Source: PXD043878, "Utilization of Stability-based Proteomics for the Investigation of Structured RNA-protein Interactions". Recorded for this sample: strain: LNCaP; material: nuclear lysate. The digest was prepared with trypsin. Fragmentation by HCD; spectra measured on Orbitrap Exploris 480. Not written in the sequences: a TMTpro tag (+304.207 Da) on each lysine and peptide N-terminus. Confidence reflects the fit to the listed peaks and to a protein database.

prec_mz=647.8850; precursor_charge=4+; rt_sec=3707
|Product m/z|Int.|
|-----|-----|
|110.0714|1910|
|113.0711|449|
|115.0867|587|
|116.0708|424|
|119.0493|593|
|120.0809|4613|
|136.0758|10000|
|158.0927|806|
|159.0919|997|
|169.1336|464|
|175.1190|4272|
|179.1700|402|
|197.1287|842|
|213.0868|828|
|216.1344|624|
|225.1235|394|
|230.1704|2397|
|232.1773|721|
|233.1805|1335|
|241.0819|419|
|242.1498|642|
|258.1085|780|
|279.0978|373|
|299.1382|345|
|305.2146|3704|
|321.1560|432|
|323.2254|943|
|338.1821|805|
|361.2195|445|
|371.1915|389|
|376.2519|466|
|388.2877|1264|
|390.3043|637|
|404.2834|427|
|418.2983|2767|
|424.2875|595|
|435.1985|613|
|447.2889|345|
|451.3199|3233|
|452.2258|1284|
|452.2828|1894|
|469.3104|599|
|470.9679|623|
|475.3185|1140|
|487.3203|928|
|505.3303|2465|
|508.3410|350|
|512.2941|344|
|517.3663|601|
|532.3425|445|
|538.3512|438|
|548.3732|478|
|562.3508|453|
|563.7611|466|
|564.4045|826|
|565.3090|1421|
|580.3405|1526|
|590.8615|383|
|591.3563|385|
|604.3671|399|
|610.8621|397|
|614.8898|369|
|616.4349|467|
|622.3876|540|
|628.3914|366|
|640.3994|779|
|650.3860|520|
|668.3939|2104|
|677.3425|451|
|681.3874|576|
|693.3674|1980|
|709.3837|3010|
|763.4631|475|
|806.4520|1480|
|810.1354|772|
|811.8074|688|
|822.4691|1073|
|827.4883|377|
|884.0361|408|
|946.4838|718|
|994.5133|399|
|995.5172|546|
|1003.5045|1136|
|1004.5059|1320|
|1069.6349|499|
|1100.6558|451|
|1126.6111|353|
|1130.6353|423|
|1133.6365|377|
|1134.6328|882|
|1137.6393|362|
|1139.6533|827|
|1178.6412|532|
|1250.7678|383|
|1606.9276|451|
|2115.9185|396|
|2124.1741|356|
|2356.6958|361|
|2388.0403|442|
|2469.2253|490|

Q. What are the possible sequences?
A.
#1 FQELLQDLEKKER - firm

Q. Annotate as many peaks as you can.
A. F immonium = 120.0809 | y1-NH3 = 158.0927 | y1 = 175.1190 | cleaved tag = 305.2146 | QEL internal = 371.1915 | a1 = 424.2875 | b1 = 452.2828 | y6+++ = 470.9679 | b2 = 580.3405 | y5-H2O++ = 640.3994 | a3 = 681.3874 | b3 = 709.3837 | y7++ = 763.4631 | b4 = 822.4691 | y8++ = 827.4883 | y9++ = 884.0361 | b7 = 1178.6412

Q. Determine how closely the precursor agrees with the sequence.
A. The m/z calculates to 647.8862, so the error is -1.8 ppm.